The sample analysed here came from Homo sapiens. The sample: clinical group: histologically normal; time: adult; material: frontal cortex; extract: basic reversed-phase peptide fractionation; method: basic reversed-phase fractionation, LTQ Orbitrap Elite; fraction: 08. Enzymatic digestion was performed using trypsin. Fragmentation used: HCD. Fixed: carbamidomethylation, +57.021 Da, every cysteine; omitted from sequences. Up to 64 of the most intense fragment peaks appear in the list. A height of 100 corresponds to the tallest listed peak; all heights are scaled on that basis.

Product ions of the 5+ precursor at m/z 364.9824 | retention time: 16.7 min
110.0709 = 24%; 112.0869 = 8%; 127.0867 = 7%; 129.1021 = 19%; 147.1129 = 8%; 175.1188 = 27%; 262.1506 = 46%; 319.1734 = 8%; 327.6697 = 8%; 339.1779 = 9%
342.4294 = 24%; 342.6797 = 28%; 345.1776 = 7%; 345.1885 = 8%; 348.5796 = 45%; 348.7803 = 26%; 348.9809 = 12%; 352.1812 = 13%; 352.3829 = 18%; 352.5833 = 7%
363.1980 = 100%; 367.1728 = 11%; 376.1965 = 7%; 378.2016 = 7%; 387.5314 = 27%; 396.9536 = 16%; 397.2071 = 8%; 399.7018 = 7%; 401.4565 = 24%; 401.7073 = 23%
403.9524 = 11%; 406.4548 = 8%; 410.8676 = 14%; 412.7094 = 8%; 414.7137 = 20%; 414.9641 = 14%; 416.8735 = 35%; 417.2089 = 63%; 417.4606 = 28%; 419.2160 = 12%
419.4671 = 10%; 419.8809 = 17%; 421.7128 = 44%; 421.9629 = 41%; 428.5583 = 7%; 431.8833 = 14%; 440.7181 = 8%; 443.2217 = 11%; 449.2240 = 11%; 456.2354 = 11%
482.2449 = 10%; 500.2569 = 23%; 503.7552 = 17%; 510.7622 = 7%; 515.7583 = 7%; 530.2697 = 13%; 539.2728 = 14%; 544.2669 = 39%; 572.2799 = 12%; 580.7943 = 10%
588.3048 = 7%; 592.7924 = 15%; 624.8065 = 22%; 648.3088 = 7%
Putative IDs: {"M[Oxidation]ATRPPDRPEGPHTSR": 0.99}
Molecular formula: C74H121N27O25S
Organism: Homo sapiens
Order not shown by the fragments: M1-R4, P6-R8, P9-E10, G11-P12
Peak annotations: y3 = 363.1980 | y2 = 262.1506 | y11+++ = 416.8735 | y1 = 175.1188 | Imm-H = 110.0709 | y4 = 500.2569 | y11++ = 624.8065 | prec-CH4SO^5 isotope = 352.3829 | prec-CH4SO^5 = 352.1812 | y12+++ = 449.2240 | y4-H2O = 482.2449 | y8++ = 440.7181 | y3-H2O = 345.1885 | y6++ = 327.6697 | Imm-R-NH3 = 112.0869 | prec-CH4SO^5 2nd isotope = 352.5833